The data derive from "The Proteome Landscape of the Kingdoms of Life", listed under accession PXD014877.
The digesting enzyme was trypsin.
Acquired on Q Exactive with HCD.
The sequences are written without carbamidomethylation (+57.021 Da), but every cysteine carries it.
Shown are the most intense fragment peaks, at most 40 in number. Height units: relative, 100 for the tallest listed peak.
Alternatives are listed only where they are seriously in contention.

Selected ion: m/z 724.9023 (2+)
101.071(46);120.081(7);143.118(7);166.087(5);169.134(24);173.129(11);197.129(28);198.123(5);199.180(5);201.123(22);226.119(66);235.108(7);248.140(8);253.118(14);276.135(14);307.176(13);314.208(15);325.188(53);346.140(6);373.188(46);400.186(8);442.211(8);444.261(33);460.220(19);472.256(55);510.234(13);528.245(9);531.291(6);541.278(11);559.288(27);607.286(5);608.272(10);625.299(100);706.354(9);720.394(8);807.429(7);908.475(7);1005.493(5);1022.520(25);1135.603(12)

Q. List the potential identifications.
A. SLIINTSPVDVYK
Chance of being right: 99%

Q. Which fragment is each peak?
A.
173.129  a2+
201.123  b2+
314.208  b3+
720.394  y6+
807.429  y7+
908.475  y8+
1005.493  y9-NH3+
1022.520  y9+
1135.603  y10+

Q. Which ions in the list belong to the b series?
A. b2 and b3.

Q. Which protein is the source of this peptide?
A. IQ motif containing GTPase activating protein 2 (IQGAP2, A0A8V0Y7K9, Gallus gallus), residues 1080 to 1092.

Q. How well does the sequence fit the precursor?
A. By calculation the m/z is 724.9034, which means an error of -1.5 ppm.

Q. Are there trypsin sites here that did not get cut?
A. None.